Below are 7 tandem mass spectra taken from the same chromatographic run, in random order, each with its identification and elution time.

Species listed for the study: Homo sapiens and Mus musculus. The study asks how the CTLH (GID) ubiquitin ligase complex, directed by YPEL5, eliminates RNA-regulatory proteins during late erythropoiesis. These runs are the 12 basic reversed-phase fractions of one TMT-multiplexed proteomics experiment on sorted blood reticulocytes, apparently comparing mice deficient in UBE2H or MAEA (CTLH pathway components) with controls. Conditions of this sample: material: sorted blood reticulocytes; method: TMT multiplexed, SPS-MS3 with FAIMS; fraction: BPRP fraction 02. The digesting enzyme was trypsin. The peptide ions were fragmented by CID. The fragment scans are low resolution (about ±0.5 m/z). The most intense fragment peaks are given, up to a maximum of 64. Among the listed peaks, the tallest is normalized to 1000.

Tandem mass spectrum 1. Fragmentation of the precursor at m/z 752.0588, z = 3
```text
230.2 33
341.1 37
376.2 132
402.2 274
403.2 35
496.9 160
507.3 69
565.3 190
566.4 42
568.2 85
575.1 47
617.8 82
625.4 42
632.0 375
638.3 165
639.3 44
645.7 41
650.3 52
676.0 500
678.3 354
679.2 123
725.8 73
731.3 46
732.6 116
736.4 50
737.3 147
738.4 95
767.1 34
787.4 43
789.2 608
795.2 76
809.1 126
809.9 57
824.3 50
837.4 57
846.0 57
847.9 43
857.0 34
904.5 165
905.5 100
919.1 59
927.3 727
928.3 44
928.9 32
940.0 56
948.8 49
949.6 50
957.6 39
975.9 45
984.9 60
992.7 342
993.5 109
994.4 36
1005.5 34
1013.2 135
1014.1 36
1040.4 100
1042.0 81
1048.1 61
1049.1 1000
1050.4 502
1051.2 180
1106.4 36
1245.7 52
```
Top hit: [TMT6plex]-GDYLPETTRPQEMMK[TMT6plex]
Conf.: almost certain
Fragment matches:
y1: 376.2
b2: 402.2
b2 M+1: 403.2
y6++: 496.9
y2: 507.3
b3: 565.3
b3 M+1: 566.4
y7++: 575.1
y8++: 625.4
b9++: 632.0
y3: 638.3
y3 M+1: 639.3
a4: 650.3
y9++: 676.0
b4: 678.3
b4 M+1: 679.2
y11++: 789.2
b12++: 809.1
b6: 904.5
b6 M+1: 905.5
y13++: 927.3
b14++: 940.0
y6: 992.7
y6 M+1: 993.5
b7: 1005.5
Elution time: 41.7 minutes

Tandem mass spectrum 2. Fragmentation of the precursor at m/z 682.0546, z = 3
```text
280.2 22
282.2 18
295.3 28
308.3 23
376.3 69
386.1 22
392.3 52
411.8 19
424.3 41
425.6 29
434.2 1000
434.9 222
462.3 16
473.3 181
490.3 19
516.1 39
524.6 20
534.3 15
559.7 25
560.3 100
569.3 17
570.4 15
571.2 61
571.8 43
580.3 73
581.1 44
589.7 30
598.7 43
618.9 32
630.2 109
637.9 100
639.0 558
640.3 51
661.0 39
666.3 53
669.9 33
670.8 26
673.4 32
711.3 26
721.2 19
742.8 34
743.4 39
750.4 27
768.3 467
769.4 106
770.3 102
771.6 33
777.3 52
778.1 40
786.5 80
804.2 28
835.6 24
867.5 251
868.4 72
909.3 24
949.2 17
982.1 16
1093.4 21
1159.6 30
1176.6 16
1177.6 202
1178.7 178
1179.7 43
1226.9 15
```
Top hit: [TMT6plex]-GEGPPTPPSQPPLSPK[TMT6plex]
Conf.: almost certain
Fragment matches:
y1: 376.3
y6++: 434.2
y2: 473.3
y3: 560.3
b10-H2O++: 580.3
b11++: 637.9
y10++: 639.0
y4: 673.4
b6-H2O: 750.4
b6: 768.3
b6 M+1: 769.4
y6: 867.5
y6 M+1: 868.4
b10-H2O: 1159.6
b10: 1177.6
b10 M+1: 1178.7
Elution time: 38.7 minutes

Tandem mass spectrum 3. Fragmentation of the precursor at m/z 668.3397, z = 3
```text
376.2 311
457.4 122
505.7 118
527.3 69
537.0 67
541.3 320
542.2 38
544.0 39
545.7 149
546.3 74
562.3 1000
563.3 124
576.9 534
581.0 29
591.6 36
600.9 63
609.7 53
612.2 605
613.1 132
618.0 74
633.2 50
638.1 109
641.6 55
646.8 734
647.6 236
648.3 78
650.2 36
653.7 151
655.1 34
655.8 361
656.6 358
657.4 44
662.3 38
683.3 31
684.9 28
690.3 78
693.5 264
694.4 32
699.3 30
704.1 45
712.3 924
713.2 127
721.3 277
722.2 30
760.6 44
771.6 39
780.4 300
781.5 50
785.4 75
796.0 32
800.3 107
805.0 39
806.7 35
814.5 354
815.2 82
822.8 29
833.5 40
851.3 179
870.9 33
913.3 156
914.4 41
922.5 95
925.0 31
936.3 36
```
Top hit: [TMT6plex]-EHSSDQPAAASMWK[TMT6plex]
Conf.: almost certain
Fragment matches:
y1: 376.2
b6++: 457.4
b7++: 505.7
b8++: 541.3
y8++: 545.7
y2: 562.3
y2 M+1: 563.3
b9++: 576.9
b10++: 612.2
b11-H2O++: 646.8
b11++: 655.8
y3: 693.5
y3 M+1: 694.4
b12-H2O++: 712.3
b12++: 721.3
y4: 780.4
y4 M+1: 781.5
b5: 785.4
b13++: 814.5
y13++: 822.8
y5: 851.3
b6: 913.3
b6 M+1: 914.4
y6: 922.5
Elution time: 27.7 minutes

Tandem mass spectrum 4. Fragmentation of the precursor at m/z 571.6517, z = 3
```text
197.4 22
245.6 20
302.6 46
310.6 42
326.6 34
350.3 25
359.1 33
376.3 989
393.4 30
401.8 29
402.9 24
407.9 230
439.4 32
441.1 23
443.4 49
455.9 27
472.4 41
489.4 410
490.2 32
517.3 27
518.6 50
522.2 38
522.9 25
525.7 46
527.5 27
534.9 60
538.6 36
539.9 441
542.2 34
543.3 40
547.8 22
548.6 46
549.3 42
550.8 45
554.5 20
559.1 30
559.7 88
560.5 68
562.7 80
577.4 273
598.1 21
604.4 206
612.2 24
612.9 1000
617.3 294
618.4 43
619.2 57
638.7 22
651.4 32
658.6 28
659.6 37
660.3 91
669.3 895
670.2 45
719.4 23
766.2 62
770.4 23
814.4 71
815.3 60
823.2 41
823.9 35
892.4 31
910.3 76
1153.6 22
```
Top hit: [TMT6plex]-EPYFGSWGALK[TMT6plex]
Conf.: almost certain
Fragment matches:
y1: 376.3
y2: 489.4
y2 M+1: 490.2
b7-H2O++: 539.9
y8++: 547.8
b8++: 577.4
b9++: 612.9
y4: 617.3
y4 M+1: 618.4
b3: 619.2
b10-H2O++: 660.3
b10++: 669.3
b4: 766.2
b5: 823.2
b6: 910.3
b8: 1153.6
Elution time: 67.2 minutes

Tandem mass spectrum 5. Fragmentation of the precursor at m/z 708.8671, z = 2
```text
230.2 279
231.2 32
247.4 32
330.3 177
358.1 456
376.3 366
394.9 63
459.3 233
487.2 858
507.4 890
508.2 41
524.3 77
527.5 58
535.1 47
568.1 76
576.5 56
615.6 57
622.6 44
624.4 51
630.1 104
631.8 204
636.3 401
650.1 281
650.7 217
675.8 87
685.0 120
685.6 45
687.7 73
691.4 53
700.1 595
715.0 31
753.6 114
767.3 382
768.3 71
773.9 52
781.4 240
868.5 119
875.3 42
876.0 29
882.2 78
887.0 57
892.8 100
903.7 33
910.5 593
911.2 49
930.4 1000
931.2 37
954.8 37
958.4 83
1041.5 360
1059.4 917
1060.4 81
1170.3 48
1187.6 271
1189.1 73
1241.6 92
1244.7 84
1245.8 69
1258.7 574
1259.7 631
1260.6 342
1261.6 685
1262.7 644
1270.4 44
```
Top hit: [TMT6plex]-QEYMEMK[TMT6plex]
Conf.: almost certain
Fragment matches:
a1: 330.3
b1: 358.1
y1: 376.3
a2: 459.3
b2: 487.2
y2: 507.4
y2 M+1: 508.2
y3: 636.3
b3: 650.1
p-H2O++: 700.1
y4: 767.3
y4 M+1: 768.3
b4: 781.4
b5: 910.5
y5: 930.4
y5 M+1: 931.2
b6: 1041.5
y6: 1059.4
y6 M+1: 1060.4
Elution time: 27.8 minutes

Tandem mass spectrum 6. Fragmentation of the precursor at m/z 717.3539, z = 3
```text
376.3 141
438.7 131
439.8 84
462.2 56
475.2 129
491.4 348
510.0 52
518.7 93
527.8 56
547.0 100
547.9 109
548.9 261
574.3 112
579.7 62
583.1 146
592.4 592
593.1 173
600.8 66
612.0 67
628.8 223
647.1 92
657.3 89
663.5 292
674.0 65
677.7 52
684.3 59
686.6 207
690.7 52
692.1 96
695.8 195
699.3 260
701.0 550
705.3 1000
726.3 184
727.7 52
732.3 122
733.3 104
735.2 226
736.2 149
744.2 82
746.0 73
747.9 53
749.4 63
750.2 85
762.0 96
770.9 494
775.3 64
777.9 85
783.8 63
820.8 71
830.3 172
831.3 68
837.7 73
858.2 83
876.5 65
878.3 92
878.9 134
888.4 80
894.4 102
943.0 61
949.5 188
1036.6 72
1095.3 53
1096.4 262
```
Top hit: [TMT6plex]-LQDYEAFC[Carbamidomethyl]GSSATDK[TMT6plex]
Conf.: almost certain
Fragment matches:
y1: 376.3
y2: 491.4
y8++: 527.8
b7++: 548.9
y3: 592.4
b8++: 628.8
b9++: 657.3
y4: 663.5
b10++: 701.0
b4: 749.4
b12-H2O++: 770.9
y7-H2O: 876.5
b14-H2O++: 878.9
y7: 894.4
b6: 949.5
y8-H2O: 1036.6
Elution time: 42.9 minutes

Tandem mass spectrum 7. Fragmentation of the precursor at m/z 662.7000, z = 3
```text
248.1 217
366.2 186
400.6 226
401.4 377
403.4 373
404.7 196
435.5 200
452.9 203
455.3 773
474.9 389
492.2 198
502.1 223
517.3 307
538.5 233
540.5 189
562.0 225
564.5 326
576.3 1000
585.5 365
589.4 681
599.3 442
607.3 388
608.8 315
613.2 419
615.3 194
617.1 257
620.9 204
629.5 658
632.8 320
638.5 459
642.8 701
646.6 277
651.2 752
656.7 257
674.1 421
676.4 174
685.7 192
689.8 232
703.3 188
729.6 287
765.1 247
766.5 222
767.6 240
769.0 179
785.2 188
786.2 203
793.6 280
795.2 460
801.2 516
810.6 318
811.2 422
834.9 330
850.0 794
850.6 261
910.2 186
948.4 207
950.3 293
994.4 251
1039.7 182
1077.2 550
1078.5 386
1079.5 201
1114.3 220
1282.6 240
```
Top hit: [TMT6plex]-DYVIDLEVGSQHLIR
Conf.: almost certain
Fragment matches:
y3: 401.4
y8++: 455.3
y4: 538.5
y10++: 576.3
b3: 607.3
p-H2O+++: 656.7
b12++: 793.6
y7: 810.6
b13++: 850.0
b6: 948.4
Elution time: 66.7 minutes